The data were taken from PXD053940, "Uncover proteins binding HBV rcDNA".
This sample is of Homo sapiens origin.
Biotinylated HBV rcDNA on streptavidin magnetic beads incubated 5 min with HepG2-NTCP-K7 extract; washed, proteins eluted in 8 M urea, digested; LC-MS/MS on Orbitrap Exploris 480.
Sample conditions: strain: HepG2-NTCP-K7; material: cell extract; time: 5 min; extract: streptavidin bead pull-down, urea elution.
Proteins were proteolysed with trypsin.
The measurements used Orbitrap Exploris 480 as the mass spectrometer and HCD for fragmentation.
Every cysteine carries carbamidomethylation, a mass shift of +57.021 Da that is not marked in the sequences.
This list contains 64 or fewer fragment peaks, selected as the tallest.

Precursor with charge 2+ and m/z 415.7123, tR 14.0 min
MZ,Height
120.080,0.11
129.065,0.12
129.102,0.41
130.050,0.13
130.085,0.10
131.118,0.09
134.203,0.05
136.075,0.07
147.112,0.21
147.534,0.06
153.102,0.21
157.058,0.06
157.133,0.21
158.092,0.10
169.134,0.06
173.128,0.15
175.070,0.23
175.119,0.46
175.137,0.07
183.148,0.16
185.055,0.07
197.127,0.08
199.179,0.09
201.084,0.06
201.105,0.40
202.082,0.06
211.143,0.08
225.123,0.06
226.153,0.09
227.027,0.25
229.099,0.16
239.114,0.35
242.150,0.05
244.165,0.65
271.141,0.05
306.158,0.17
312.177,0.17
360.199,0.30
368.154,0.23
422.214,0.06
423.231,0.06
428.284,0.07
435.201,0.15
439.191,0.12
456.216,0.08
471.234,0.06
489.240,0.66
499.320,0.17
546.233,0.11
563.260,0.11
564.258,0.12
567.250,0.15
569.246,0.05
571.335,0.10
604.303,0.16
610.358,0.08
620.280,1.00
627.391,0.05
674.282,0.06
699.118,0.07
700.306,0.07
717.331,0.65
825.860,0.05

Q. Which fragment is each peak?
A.
158.092 → y1-NH3
175.119 → y1
183.148 → a2
211.143 → b2
360.199 → y3
489.240 → y4
620.280 → y5
700.306 → y6-NH3
717.331 → y6

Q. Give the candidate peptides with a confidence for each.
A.
  IPMEGQR - 0.99

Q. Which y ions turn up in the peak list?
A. y1, y3, y4, y5 and y6.

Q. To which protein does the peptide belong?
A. Myosin light chain kinase, smooth muscle (MYLK, Q15746), residues 403 to 409.

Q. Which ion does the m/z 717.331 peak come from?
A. The peak at m/z 717.331 is assigned to y6, which represents the last 6 residues (PMEGQR), charge 1+.